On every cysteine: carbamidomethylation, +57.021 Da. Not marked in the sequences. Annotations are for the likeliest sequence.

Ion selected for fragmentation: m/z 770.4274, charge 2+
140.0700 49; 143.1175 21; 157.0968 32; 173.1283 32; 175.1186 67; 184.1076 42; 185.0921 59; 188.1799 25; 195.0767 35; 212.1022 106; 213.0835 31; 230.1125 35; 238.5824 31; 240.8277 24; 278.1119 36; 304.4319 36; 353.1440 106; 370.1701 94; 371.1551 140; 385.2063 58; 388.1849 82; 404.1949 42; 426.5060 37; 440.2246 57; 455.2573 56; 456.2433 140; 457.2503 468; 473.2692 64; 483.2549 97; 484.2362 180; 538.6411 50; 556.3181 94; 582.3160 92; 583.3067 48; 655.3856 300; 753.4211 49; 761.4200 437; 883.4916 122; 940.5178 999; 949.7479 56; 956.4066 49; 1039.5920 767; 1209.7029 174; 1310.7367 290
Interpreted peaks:
ion	m/z
y1	175.1186
y4	457.2503
y5	556.3181
y6	655.3856
y8	883.4916
y9	940.5178
y10	1039.5920
y13	1310.7367
b2	230.1125
b4	388.1849
y4-NH3	440.2246
b2-H2O	212.1022
b2-NH3	213.0835
b4-H2O	370.1701
b4-NH3	371.1551
b5-H2O	483.2549
b5-NH3	484.2362
b6-NH3	583.3067
prec-H2O^2	761.4200
VG internal	157.0968
VGLD internal	385.2063
Proposed peptide: QTTGIVGLDVVPNAR [secure, 99%]
Modifications: none; Elemental formula: C66H114N20O22; Calculated monoisotopic mass: 1538.8417 Da; Bond coverage: 9 of 14; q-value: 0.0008; Measured neutral mass: 1538.840 Da

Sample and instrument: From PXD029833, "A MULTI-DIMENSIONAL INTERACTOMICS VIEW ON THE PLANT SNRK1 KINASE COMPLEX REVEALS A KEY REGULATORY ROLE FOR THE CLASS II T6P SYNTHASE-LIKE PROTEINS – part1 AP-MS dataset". The sample originates from Arabidopsis thaliana. Digestion: trypsin.